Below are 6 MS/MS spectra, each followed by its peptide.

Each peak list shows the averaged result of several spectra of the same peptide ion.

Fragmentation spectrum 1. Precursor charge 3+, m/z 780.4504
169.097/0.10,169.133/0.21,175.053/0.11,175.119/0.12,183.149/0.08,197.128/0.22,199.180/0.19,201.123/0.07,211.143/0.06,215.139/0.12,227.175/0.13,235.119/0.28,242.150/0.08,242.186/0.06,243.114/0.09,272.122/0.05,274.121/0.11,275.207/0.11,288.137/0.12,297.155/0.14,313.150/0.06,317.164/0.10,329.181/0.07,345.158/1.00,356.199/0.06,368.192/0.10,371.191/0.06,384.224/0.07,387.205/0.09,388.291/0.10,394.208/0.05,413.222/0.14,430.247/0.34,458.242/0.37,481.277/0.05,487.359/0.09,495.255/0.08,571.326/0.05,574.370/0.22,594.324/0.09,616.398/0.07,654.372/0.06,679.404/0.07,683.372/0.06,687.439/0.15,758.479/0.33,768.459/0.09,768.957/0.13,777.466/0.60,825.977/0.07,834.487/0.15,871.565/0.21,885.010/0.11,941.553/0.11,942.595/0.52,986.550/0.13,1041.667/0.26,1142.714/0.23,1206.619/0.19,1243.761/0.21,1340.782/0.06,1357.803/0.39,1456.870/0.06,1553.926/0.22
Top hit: ACIGIITNPVNTTVAIAAEVLKK
Conf.: almost certain, 99%
Matched intensity: 78%
Peaks accounted for:
169.097/0.10 <?>,169.133/0.21 <PV-CO internal>,175.053/0.11 <b2>,175.119/0.12 <?>,183.149/0.08 <?>,197.128/0.22 <PV internal>,199.180/0.19 <II-CO internal>,201.123/0.07 <TV internal>,211.143/0.06 <?>,215.139/0.12 <IT internal>,227.175/0.13 <II internal>,235.119/0.28 <?>,242.150/0.08 <?>,242.186/0.06 <LK internal>,243.114/0.09 <?>,272.122/0.05 <AAE internal>,274.121/0.11 <CIG internal>,275.207/0.11 <y2>,288.137/0.12 <b3>,297.155/0.14 <?>,313.150/0.06 <TNP internal>,317.164/0.10 <a4>,329.181/0.07 <ITN internal>,345.158/1.00 <b4>,356.199/0.06 <?>,368.192/0.10 <?>,371.191/0.06 <AAEV internal>,384.224/0.07 <?>,387.205/0.09 <CIGI internal>,388.291/0.10 <y3>,394.208/0.05 <?>,413.222/0.14 <?>,430.247/0.34 <a5>,458.242/0.37 <b5>,481.277/0.05 <?>,487.359/0.09 <y4>,495.255/0.08 <?>,571.326/0.05 <b6>,574.370/0.22 <?>,594.324/0.09 <?>,616.398/0.07 <y5>,654.372/0.06 <?>,679.404/0.07 <y13++>,683.372/0.06 <?>,687.439/0.15 <y6>,758.479/0.33 <y7>,768.459/0.09 <y15-H2O++>,768.957/0.13 <y15-NH3++>,777.466/0.60 <y15++>,825.977/0.07 <y16-NH3++>,834.487/0.15 <y16++>,871.565/0.21 <y8>,885.010/0.11 <y17++>,941.553/0.11 <y18++>,942.595/0.52 <y9>,986.550/0.13 <?>,1041.667/0.26 <y10>,1142.714/0.23 <y11>,1206.619/0.19 <?>,1243.761/0.21 <y12>,1340.782/0.06 <y13-NH3>,1357.803/0.39 <y13>,1456.870/0.06 <y14>,1553.926/0.22 <y15>

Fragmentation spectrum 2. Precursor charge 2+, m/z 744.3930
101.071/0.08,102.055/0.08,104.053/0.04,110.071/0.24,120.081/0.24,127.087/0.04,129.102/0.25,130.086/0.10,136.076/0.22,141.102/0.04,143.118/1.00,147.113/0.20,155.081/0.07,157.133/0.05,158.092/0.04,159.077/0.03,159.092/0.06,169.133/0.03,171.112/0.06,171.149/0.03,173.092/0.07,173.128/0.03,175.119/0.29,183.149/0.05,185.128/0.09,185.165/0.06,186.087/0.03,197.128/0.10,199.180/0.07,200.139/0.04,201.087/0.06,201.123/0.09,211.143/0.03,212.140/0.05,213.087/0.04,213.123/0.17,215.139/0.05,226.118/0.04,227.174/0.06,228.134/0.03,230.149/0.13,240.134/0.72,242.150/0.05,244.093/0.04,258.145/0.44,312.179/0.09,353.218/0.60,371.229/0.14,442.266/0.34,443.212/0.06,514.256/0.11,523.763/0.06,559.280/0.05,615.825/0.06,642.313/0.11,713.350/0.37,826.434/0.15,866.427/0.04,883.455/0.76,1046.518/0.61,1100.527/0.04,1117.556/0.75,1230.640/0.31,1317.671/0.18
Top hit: (cam)-LSIAYGIAQAMHR
Conf.: almost certain, 99%
Matched intensity: 79%
Peaks accounted for:
101.071/0.08 <immonium Q>,102.055/0.08 <?>,104.053/0.04 <immonium M>,110.071/0.24 <immonium H>,120.081/0.24 <?>,127.087/0.04 <?>,129.102/0.25 <?>,130.086/0.10 <?>,136.076/0.22 <immonium Y>,141.102/0.04 <?>,143.118/1.00 <a1>,147.113/0.20 <?>,155.081/0.07 <?>,157.133/0.05 <IA-CO internal>,158.092/0.04 <y1-NH3>,159.077/0.03 <?>,159.092/0.06 <?>,169.133/0.03 <?>,171.112/0.06 <b1>,171.149/0.03 <?>,173.092/0.07 <?>,173.128/0.03 <SI-CO internal>,175.119/0.29 <y1>,183.149/0.05 <?>,185.128/0.09 <IA internal>,185.165/0.06 <?>,186.087/0.03 <?>,197.128/0.10 <?>,199.180/0.07 <?>,200.139/0.04 <?>,201.087/0.06 <?>,201.123/0.09 <SI internal>,211.143/0.03 <?>,212.140/0.05 <?>,213.087/0.04 <?>,213.123/0.17 <?>,215.139/0.05 <?>,226.118/0.04 <?>,227.174/0.06 <?>,228.134/0.03 <?>,230.149/0.13 <a2>,240.134/0.72 <b2-H2O>,242.150/0.05 <GIA internal>,244.093/0.04 <?>,258.145/0.44 <b2>,312.179/0.09 <y2>,353.218/0.60 <b3-H2O>,371.229/0.14 <b3>,442.266/0.34 <b4>,443.212/0.06 <?>,514.256/0.11 <y4>,523.763/0.06 <y9++>,559.280/0.05 <y10++>,615.825/0.06 <y11++>,642.313/0.11 <y5>,713.350/0.37 <y6>,826.434/0.15 <y7>,866.427/0.04 <y8-NH3>,883.455/0.76 <y8>,1046.518/0.61 <y9>,1100.527/0.04 <y10-NH3>,1117.556/0.75 <y10>,1230.640/0.31 <y11>,1317.671/0.18 <y12>

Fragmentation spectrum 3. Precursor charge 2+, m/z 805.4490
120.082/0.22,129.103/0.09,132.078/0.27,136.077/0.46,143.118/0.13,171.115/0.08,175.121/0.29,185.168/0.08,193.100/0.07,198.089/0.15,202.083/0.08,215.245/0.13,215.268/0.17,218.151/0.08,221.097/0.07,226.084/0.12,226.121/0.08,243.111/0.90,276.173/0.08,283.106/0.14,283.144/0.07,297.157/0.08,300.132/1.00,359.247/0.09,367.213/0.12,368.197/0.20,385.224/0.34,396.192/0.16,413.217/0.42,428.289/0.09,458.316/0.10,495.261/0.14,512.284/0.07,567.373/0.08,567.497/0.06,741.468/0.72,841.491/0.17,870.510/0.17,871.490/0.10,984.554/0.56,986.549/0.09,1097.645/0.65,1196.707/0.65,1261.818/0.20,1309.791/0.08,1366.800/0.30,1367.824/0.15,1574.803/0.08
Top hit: (cm)-GQGIVLNEPSVVAIR
Conf.: almost certain, 99%
Matched intensity: 41%
Peaks accounted for:
120.082/0.22 <?>,129.103/0.09 <?>,132.078/0.27 <?>,136.077/0.46 <?>,143.118/0.13 <?>,171.115/0.08 <?>,175.121/0.29 <y1>,185.168/0.08 <?>,193.100/0.07 <?>,198.089/0.15 <?>,202.083/0.08 <?>,215.245/0.13 <?>,215.268/0.17 <?>,218.151/0.08 <?>,221.097/0.07 <?>,226.084/0.12 <b2-H2O>,226.121/0.08 <?>,243.111/0.90 <?>,276.173/0.08 <?>,283.106/0.14 <b3-H2O>,283.144/0.07 <?>,297.157/0.08 <?>,300.132/1.00 <?>,359.247/0.09 <y3>,367.213/0.12 <?>,368.197/0.20 <?>,385.224/0.34 <?>,396.192/0.16 <b4-H2O>,413.217/0.42 <?>,428.289/0.09 <?>,458.316/0.10 <y4>,495.261/0.14 <b5-H2O>,512.284/0.07 <?>,567.373/0.08 <?>,567.497/0.06 <?>,741.468/0.72 <y7>,841.491/0.17 <?>,870.510/0.17 <y8>,871.490/0.10 <?>,984.554/0.56 <y9>,986.549/0.09 <?>,1097.645/0.65 <y10>,1196.707/0.65 <y11>,1261.818/0.20 <?>,1309.791/0.08 <y12>,1366.800/0.30 <y13>,1367.824/0.15 <y13 iso1>,1574.803/0.08 <?>

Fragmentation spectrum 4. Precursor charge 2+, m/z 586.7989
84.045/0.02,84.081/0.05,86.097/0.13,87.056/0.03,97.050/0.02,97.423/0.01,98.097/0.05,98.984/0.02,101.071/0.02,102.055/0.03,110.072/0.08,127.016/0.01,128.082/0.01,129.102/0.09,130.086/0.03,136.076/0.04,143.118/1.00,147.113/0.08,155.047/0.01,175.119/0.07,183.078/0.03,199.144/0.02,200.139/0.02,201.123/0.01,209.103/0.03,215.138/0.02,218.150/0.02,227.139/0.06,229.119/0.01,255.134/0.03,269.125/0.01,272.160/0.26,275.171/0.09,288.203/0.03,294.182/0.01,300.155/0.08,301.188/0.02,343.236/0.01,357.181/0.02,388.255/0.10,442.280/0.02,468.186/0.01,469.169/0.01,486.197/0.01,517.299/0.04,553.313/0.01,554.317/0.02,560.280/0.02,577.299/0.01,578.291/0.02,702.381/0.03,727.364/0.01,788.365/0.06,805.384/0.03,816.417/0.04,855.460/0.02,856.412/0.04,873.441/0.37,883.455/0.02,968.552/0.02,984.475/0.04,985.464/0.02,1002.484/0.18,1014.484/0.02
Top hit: (cam)-LEGNNAELGAK
Conf.: almost certain, 99%
Matched intensity: 75%
Peaks accounted for:
84.045/0.02 <immonium E-H2O>,84.081/0.05 <immonium K-NH3>,86.097/0.13 <immonium L/I>,87.056/0.03 <immonium N>,97.050/0.02 <?>,97.423/0.01 <?>,98.097/0.05 <?>,98.984/0.02 <?>,101.071/0.02 <?>,102.055/0.03 <immonium E>,110.072/0.08 <?>,127.016/0.01 <?>,128.082/0.01 <?>,129.102/0.09 <y1-H2O>,130.086/0.03 <y1-NH3>,136.076/0.04 <?>,143.118/1.00 <a1>,147.113/0.08 <y1>,155.047/0.01 <?>,175.119/0.07 <?>,183.078/0.03 <?>,199.144/0.02 <?>,200.139/0.02 <y2-H2O>,201.123/0.01 <y2-NH3>,209.103/0.03 <?>,215.138/0.02 <?>,218.150/0.02 <y2>,227.139/0.06 <?>,229.119/0.01 <?>,255.134/0.03 <?>,269.125/0.01 <?>,272.160/0.26 <a2>,275.171/0.09 <y3>,288.203/0.03 <?>,294.182/0.01 <?>,300.155/0.08 <b2>,301.188/0.02 <?>,343.236/0.01 <?>,357.181/0.02 <?>,388.255/0.10 <y4>,442.280/0.02 <?>,468.186/0.01 <?>,469.169/0.01 <?>,486.197/0.01 <?>,517.299/0.04 <y5>,553.313/0.01 <?>,554.317/0.02 <?>,560.280/0.02 <?>,577.299/0.01 <?>,578.291/0.02 <p-NH3++>,702.381/0.03 <y7>,727.364/0.01 <?>,788.365/0.06 <?>,805.384/0.03 <?>,816.417/0.04 <y8>,855.460/0.02 <?>,856.412/0.04 <y9-NH3>,873.441/0.37 <y9>,883.455/0.02 <?>,968.552/0.02 <?>,984.475/0.04 <y10-H2O>,985.464/0.02 <y10-NH3>,1002.484/0.18 <y10>,1014.484/0.02 <?>

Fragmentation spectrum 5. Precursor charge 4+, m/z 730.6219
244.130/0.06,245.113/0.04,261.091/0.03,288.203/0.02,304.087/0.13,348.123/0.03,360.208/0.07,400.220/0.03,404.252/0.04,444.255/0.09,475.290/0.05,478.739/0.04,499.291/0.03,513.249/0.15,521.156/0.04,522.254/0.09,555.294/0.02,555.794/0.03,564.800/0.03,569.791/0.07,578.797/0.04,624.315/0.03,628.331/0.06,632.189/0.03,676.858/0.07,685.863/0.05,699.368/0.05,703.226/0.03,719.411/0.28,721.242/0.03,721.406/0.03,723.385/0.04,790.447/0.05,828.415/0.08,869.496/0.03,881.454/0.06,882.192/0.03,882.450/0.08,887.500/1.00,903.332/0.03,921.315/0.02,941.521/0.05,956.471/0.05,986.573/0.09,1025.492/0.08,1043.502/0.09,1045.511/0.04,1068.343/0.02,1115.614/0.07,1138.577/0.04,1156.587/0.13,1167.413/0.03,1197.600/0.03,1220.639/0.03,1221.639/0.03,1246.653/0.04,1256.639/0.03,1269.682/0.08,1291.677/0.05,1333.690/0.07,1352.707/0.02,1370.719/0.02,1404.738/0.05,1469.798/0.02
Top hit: VEAEQSLITVEGDKASM(ox)EVPAPFAGTVK
Conf.: highly likely, 90%
Matched intensity: 42%
Peaks accounted for:
244.130/0.06 <DK internal>,245.113/0.04 <?>,261.091/0.03 <?>,288.203/0.02 <?>,304.087/0.13 <?>,348.123/0.03 <?>,360.208/0.07 <y7++>,400.220/0.03 <?>,404.252/0.04 <y4>,444.255/0.09 <y9++>,475.290/0.05 <y5>,478.739/0.04 <?>,499.291/0.03 <?>,513.249/0.15 <?>,521.156/0.04 <?>,522.254/0.09 <?>,555.294/0.02 <?>,555.794/0.03 <?>,564.800/0.03 <?>,569.791/0.07 <?>,578.797/0.04 <?>,624.315/0.03 <?>,628.331/0.06 <?>,632.189/0.03 <?>,676.858/0.07 <?>,685.863/0.05 <?>,699.368/0.05 <?>,703.226/0.03 <?>,719.411/0.28 <y7>,721.242/0.03 <?>,721.406/0.03 <?>,723.385/0.04 <?>,790.447/0.05 <y8>,828.415/0.08 <?>,869.496/0.03 <y9-H2O>,881.454/0.06 <?>,882.192/0.03 <?>,882.450/0.08 <?>,887.500/1.00 <y9>,903.332/0.03 <?>,921.315/0.02 <?>,941.521/0.05 <?>,956.471/0.05 <?>,986.573/0.09 <y10>,1025.492/0.08 <?>,1043.502/0.09 <?>,1045.511/0.04 <?>,1068.343/0.02 <?>,1115.614/0.07 <y11>,1138.577/0.04 <?>,1156.587/0.13 <?>,1167.413/0.03 <?>,1197.600/0.03 <?>,1220.639/0.03 <?>,1221.639/0.03 <?>,1246.653/0.04 <?>,1256.639/0.03 <b12>,1269.682/0.08 <?>,1291.677/0.05 <?>,1333.690/0.07 <?>,1352.707/0.02 <?>,1370.719/0.02 <?>,1404.738/0.05 <?>,1469.798/0.02 <?>

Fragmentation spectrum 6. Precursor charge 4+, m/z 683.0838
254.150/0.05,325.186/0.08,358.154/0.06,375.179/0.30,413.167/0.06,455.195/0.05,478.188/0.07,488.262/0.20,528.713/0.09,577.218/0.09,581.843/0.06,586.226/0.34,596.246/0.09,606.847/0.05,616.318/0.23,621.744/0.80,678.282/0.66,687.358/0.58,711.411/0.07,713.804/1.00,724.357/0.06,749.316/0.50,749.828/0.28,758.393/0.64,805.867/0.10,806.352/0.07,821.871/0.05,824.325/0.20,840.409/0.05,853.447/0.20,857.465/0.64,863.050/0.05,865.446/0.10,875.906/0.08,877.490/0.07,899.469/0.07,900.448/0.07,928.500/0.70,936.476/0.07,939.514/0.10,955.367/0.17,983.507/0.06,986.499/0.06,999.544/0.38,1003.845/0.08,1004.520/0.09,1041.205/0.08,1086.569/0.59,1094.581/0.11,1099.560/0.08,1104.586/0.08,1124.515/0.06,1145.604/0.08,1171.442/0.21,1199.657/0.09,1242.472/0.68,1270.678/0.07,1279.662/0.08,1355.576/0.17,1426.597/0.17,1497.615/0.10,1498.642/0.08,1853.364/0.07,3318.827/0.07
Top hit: QFHEANNM(ox)TDALAALSAAVAAQLPCR
Conf.: highly likely, 90%
Matched intensity: 38%
Peaks accounted for:
254.150/0.05 <?>,325.186/0.08 <?>,358.154/0.06 <y3-NH3>,375.179/0.30 <y3>,413.167/0.06 <?>,455.195/0.05 <?>,478.188/0.07 <?>,488.262/0.20 <y4>,528.713/0.09 <?>,577.218/0.09 <?>,581.843/0.06 <?>,586.226/0.34 <?>,596.246/0.09 <b5-NH3>,606.847/0.05 <?>,616.318/0.23 <y5>,621.744/0.80 <?>,678.282/0.66 <?>,687.358/0.58 <y6>,711.411/0.07 <?>,713.804/1.00 <?>,724.357/0.06 <?>,749.316/0.50 <?>,749.828/0.28 <?>,758.393/0.64 <y7>,805.867/0.10 <?>,806.352/0.07 <?>,821.871/0.05 <?>,824.325/0.20 <b7-NH3>,840.409/0.05 <?>,853.447/0.20 <?>,857.465/0.64 <y8>,863.050/0.05 <?>,865.446/0.10 <?>,875.906/0.08 <?>,877.490/0.07 <?>,899.469/0.07 <?>,900.448/0.07 <?>,928.500/0.70 <y9>,936.476/0.07 <y19-NH3++>,939.514/0.10 <?>,955.367/0.17 <?>,983.507/0.06 <?>,986.499/0.06 <?>,999.544/0.38 <y10>,1003.845/0.08 <?>,1004.520/0.09 <?>,1041.205/0.08 <?>,1086.569/0.59 <y11>,1094.581/0.11 <?>,1099.560/0.08 <?>,1104.586/0.08 <?>,1124.515/0.06 <?>,1145.604/0.08 <?>,1171.442/0.21 <?>,1199.657/0.09 <y12>,1242.472/0.68 <?>,1270.678/0.07 <y13>,1279.662/0.08 <?>,1355.576/0.17 <?>,1426.597/0.17 <?>,1497.615/0.10 <?>,1498.642/0.08 <?>,1853.364/0.07 <?>,3318.827/0.07 <?>

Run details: Organism: Escherichia coli. Fragmentation method: HCD.